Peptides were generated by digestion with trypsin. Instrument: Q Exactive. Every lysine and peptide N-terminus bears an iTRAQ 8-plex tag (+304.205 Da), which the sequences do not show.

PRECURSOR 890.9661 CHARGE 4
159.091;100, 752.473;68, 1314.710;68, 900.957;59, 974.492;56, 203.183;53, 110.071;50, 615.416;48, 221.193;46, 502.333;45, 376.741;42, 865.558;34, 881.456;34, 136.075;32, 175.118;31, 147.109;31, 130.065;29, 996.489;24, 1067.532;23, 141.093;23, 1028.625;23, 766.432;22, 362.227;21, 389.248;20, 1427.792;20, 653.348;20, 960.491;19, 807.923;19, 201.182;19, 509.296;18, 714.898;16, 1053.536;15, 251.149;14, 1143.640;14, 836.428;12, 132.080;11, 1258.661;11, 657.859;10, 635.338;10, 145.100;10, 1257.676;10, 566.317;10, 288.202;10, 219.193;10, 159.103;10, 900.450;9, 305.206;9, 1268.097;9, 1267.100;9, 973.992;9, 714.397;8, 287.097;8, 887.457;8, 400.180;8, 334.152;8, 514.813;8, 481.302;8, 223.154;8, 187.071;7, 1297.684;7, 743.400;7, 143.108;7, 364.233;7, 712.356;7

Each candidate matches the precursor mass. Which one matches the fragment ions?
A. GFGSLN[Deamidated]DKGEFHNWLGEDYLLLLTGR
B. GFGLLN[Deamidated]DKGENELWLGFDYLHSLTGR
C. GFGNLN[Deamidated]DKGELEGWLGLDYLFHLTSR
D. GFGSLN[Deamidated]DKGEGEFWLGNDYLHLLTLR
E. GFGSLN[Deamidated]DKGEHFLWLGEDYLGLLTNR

D, namely GFGSLN[Deamidated]DKGEGEFWLGNDYLHLLTLR.

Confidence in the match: 99%
What each peak is: imm(H) = 110.071, imm(Y) = 136.075, imm(W) = 159.091, y(1) = 175.118, int(GE) = 187.071, int(LH-CO) = 223.154, int(LH) = 251.149, int(GND) = 287.097, y(2) = 288.202, int(FW) = 334.152, b(1) = 362.227, int(LHL) = 364.233, y(6)++ = 376.741, y(3) = 389.248, int(LGND) = 400.180, a(2) = 481.302, y(4) = 502.333, b(2) = 509.296, y(8)++ = 514.813, b(3) = 566.317, y(5) = 615.416, b(4)-H2O = 635.338, b(4) = 653.348, y(11)++ = 657.859, y(12)++ = 714.397, b(8)++ = 714.898, b(9)++ = 743.400, y(6) = 752.473, b(5) = 766.432, b(10)++ = 807.923, b(11)++ = 836.428, y(7) = 865.558, b(6) = 881.456, b(12)++ = 900.957, y(16)++ = 973.992, b(13)++ = 974.492, b(7) = 996.489, y(8) = 1028.625, b(14)++ = 1067.532, y(9) = 1143.640, y(10) = 1257.676, b(18)++ = 1267.100, y(11)-NH3 = 1297.684, y(11) = 1314.710, y(12) = 1427.792